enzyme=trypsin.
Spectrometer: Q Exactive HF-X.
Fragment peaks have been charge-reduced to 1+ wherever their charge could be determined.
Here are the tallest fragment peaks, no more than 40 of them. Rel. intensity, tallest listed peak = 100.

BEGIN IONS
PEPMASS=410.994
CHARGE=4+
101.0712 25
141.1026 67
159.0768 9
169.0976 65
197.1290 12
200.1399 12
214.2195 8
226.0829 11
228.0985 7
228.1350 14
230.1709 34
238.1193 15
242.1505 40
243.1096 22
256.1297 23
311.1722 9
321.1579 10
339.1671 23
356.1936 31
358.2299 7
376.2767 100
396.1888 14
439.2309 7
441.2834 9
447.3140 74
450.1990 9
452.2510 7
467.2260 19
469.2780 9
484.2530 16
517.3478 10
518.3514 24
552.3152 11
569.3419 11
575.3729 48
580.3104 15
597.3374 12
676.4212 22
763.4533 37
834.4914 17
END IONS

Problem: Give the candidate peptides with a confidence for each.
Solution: GALQNIIPASTGAAK[TMT6plex] 0.99

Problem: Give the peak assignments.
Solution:
* 101.0712 = a2
* 141.1026 = int(PA-CO)
* 159.0768 = int(AS)
* 169.0976 = int(PA)
* 200.1399 = int(NI-CO)
* 228.1350 = int(NI)
* 230.1709 = intact tag
* 238.1193 = int(PAS-H2O)
* 242.1505 = b3
* 243.1096 = int(QN)
* 256.1297 = int(PAS)
* 356.1936 = int(LQN)
* 376.2767 = y1
* 447.3140 = y2
* 467.2260 = b5-NH3
* 469.2780 = int(LQNI)
* 484.2530 = b5
* 518.3514 = y3
* 569.3419 = a6
* 575.3729 = y4
* 580.3104 = b6-NH3
* 597.3374 = b6
* 676.4212 = y5
* 763.4533 = y6
* 834.4914 = y7

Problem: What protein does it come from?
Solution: Glyceraldehyde-3-phosphate dehydrogenase (GAPDH, P04406), residues 201 to 215.

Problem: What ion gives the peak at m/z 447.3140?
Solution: That peak, m/z 447.3140, is y2: the last 2 residues (AK), charge 1+.